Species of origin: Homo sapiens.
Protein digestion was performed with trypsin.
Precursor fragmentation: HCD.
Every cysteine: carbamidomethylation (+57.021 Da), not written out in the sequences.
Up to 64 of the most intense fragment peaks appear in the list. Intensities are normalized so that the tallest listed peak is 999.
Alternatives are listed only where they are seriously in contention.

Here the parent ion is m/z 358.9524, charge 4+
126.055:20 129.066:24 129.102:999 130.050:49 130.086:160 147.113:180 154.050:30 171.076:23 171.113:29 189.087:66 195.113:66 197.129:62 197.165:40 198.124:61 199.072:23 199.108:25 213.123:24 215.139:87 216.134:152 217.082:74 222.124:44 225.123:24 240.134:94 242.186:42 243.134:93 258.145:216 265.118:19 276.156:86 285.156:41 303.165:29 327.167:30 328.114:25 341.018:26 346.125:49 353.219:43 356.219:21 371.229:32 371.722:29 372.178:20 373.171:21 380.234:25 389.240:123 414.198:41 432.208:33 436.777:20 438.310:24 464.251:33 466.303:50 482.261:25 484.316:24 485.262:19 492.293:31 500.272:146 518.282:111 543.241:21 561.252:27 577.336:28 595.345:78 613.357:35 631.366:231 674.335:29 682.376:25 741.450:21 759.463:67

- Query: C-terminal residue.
  Lysine (K)

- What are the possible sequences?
  SKSEEIKIELEK
Estimated confidence: 99%

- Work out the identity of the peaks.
  y1 (147.113) | y2 (276.156) | y3 (389.240) | y4 (518.282) | y5 (631.366) | y6 (759.463) | y6++ (380.234) | y7++ (436.777) | b2 (216.134) | b3 (303.165) | b4 (432.208) | b5 (561.252) | b6 (674.335) | y1-H2O (129.102) | y1-NH3 (130.086) | y2-H2O (258.145) | y3-H2O (371.229) | y4-H2O (500.272) | y5-H2O (613.357) | y6-H2O (741.450) | y6-NH3++ (371.722) | y8-H2O++ (492.293) | b2-H2O (198.124) | b2-NH3 (199.108) | b3-H2O (285.156) | b4-H2O (414.198) | b5-H2O (543.241) | int(SE-CO) (189.087) | int(SE-H2O) (199.072) | int(EI-CO) (215.139) | int(SE) (217.082) | int(EI-H2O) (225.123) | int(IK) (242.186) | int(EI) (243.134) | int(SEE-H2O) (328.114) | int(SEE) (346.125) | int(IEL) (356.219) | int(EEI) (372.178) | int(EIKI) (484.316) | int(IELE) (485.262)